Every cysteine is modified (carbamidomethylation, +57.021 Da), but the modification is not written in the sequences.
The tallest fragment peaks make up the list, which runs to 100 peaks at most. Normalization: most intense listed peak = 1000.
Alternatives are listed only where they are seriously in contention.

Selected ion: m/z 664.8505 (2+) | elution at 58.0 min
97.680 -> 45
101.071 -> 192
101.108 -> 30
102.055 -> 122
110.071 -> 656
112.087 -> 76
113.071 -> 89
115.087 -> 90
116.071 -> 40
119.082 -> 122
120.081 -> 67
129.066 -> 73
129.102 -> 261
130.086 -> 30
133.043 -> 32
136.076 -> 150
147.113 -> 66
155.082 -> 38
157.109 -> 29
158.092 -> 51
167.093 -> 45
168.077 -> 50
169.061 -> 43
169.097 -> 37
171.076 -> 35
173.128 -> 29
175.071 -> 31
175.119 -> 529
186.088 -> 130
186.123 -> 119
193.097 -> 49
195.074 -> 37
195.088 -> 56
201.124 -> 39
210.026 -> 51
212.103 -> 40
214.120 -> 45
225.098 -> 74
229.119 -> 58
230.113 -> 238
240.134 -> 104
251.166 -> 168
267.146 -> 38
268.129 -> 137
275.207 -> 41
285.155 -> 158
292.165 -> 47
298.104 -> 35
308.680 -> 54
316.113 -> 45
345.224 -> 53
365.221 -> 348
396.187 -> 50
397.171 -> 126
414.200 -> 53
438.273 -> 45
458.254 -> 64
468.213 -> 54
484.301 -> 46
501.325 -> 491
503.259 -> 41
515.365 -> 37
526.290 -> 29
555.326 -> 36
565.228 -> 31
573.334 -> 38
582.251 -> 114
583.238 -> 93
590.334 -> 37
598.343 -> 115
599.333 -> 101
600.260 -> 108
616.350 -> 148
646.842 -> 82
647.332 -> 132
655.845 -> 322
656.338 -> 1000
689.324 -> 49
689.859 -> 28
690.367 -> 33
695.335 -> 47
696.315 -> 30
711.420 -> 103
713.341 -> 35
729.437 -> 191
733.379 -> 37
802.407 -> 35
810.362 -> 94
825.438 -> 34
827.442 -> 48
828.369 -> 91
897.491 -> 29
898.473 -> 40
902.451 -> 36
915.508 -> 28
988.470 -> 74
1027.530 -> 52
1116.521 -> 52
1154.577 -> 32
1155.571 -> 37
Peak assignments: 101.071 = a1; 102.055 = Imm-E; 112.087 = Imm-R-NH3; 157.109 = y1-H2O; 158.092 = a2; 168.077 = b2-H2O; 169.061 = b2-NH3; 175.119 = y1; 186.088 = b2; 201.124 = VE-CO internal; 229.119 = VE internal; 267.146 = b3-H2O; 268.129 = b3-NH3; 285.155 = b3; 298.104 = EAD-H2O internal; 316.113 = EAD internal; 365.221 = y6(2+); 396.187 = b4-H2O; 397.171 = b4-NH3; 414.200 = b4; 458.254 = y8(2+); 468.213 = b5-NH3; 484.301 = y4-NH3; 501.325 = y4; 582.251 = b6-H2O; 583.238 = b6-NH3; 599.333 = y5-NH3; 600.260 = b6; 616.350 = y5; 655.845 = parent-H2O(2+); 656.338 = parent-NH3(2+); 695.335 = b7-H2O; 696.315 = b7-NH3; 713.341 = b7; 729.437 = y6; 810.362 = b8-H2O; 827.442 = y7-NH3; 828.369 = b8; 897.491 = y8-H2O; 898.473 = y8-NH3; 915.508 = y8; 1154.577 = b11; 1155.571 = b11+i
Candidate peptides:
1. QGVEADIN[+0.9840]GLRR - near certain, 99%
Modified residues: deamidation on N8; Molecular formula: C54H93N19O20; Calculated monoisotopic mass: 1327.6844 Da; Precursor error: +1.5 ppm; Bond coverage: 7 of 11; Observed mass: 1327.686 Da; Residues whose order the peaks leave open: Q1-G2, A5-D6, G9-R11

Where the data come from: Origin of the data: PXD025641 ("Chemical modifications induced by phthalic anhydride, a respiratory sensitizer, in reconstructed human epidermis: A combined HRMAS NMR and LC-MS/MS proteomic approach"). The sample under study is from Homo sapiens. Sample conditions: material: reconstructed human epidermis; treatment: phthalic anhydride (13C). The enzyme used for digestion was trypsin. Note that the instrument was Q Exactive HF.